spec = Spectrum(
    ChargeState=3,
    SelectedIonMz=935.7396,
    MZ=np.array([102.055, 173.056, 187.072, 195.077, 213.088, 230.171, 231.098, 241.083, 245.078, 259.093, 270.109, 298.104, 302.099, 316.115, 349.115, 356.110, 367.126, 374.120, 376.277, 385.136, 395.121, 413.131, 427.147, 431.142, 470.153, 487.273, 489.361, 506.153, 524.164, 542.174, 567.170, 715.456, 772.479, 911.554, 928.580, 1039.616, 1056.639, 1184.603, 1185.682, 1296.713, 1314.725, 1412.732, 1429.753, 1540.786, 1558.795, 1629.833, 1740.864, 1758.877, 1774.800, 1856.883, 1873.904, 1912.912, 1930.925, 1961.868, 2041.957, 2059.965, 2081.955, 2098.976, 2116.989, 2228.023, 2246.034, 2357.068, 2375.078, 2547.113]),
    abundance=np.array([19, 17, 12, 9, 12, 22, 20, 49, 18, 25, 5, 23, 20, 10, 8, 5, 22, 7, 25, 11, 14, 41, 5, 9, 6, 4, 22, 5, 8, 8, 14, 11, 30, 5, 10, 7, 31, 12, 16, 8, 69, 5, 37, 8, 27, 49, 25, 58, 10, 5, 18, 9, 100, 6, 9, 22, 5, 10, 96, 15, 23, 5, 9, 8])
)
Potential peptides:
1. EEGDEEGEGDEAEDEEQRGPELK[TMT6plex], probability 0.99
PTMs: a TMT 6/10/11-plex tag on K23; Elemental formula: C109[13C]4H174N29[15N]O53; Theoretical neutral mass: 2804.1947 Da; Error: +0.8 ppm; Explained intensity: 87%; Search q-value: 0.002; From protein: Transcription elongation factor SPT6 (SUPT6H, Q7KZ85); Location: 494-516; Order not shown by the fragments: P20-E21
Annotation: a1 (102.06), int(GD) (173.06), int(EG) (187.07), intact tag (230.17), a2 (231.10), b2-H2O (241.08), int(DE) (245.08), b2 (259.09), b3-H2O (298.10), int(EGD) (302.10), b3 (316.12), int(DEE-H2O) (356.11), int(DEE) (374.12), y1 (376.28), b4-H2O (413.13), b4 (431.14), y2 (489.36), b5-H2O (542.17), y4 (715.46), y5 (772.48), y6-NH3 (911.55), y6 (928.58), y7-NH3 (1039.62), y7 (1056.64), y8 (1185.68), y9-H2O (1296.71), y9 (1314.73), y10-NH3 (1412.73), y10 (1429.75), y11-H2O (1540.79), y11 (1558.80), y12 (1629.83), y13-H2O (1740.86), y13 (1758.88), y14-NH3 (1856.88), y14 (1873.90), y15-H2O (1912.91), y15 (1930.93), y16-H2O (2041.96), y16 (2059.97), y17-H2O (2098.98), y17 (2116.99), y18-H2O (2228.02), y18 (2246.03), y19-H2O (2357.07), y19 (2375.08), y21 (2547.11)

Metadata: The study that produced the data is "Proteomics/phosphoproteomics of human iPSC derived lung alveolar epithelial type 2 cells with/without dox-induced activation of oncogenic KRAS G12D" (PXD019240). Source species: Homo sapiens. Sample details: strain: iPSC line with NKX2-1 GFP and SFTPC tdTomato reporters; material: iPSC-derived alveolar epithelial type 2 cells; genotype: doxycycline-inducible KRAS G12D in AAVS1; extract: whole proteome; tmt mix: doxycycline vs vehicle. Enzyme: trypsin. The experiment used Q Exactive HF-X as its mass spectrometer. Fragment peaks have been charge-reduced to 1+ wherever their charge could be determined.